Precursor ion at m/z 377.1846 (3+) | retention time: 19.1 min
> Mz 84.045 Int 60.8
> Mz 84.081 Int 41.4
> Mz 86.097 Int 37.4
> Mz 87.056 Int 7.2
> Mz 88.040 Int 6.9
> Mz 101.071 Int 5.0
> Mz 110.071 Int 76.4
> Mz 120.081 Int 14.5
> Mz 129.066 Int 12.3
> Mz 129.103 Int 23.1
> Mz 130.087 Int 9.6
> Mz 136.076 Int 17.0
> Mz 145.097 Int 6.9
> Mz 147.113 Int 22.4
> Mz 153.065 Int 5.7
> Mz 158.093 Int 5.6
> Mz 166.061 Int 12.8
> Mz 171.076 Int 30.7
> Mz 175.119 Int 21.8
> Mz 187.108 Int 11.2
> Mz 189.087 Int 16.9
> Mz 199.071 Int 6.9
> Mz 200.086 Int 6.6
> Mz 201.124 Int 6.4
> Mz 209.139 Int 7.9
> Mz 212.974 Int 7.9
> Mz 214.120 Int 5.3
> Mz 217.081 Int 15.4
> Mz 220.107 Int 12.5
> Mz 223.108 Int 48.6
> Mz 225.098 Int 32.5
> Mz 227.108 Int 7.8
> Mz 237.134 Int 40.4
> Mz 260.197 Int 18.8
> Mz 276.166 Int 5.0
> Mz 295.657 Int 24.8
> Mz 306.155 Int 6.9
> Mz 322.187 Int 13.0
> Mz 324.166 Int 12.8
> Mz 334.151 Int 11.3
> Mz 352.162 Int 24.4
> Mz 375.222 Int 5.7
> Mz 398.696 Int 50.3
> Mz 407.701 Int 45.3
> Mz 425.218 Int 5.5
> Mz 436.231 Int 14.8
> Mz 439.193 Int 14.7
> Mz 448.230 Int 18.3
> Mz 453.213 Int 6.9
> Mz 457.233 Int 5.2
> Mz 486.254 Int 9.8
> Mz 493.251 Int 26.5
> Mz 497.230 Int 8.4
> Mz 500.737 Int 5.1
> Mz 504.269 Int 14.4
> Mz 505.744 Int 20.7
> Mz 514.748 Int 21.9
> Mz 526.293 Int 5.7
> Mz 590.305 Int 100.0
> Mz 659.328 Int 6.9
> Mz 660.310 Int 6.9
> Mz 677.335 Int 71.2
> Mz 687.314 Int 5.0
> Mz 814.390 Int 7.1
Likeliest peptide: TDVHSPGNFR 0.99
Molecular formula: C48H72N16O16
Monoisotopic mass: 1128.5312 Da
Explained intensity: 61%
Bond coverage: 9 of 9
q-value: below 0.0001
Protein: Neprilysin (MME, E1BPL8)
Residues: 709-718
Organism: Bos taurus
Residues the ladder does not order: none
Marked peaks: 87.056 is immonium N; 88.040 is immonium D; 110.071 is immonium H; 120.081 is immonium F; 158.093 is y1-17; 175.119 is y1; 189.087 is a2; 199.071 is b2-18; 209.139 is internal VH-28; 217.081 is b2; 225.098 is internal HS; 227.108 is b4^2; 237.134 is internal VH; 295.657 is y5^2; 306.155 is internal VHS-18; 322.187 is y2; 324.166 is internal VHS; 352.162 is internal DVH; 398.696 is y7-18^2; 407.701 is y7^2; 436.231 is y3; 439.193 is internal DVHS; 448.230 is y8-18^2; 453.213 is b4; 457.233 is y8^2; 493.251 is y4; 505.744 is y9-18^2; 514.748 is y9^2; 590.305 is y5; 659.328 is y6-18; 660.310 is y6-17; 677.335 is y6; 814.390 is y7

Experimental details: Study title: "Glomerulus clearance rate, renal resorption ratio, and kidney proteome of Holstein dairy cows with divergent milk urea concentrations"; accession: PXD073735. The sample originates from Bos taurus. Experimental condition: strain: German Holstein; material: kidney cortex and medulla; medium: total mixed ration, 15% crude protein. Cleavage enzyme: trypsin. Instrument: Q Exactive HF.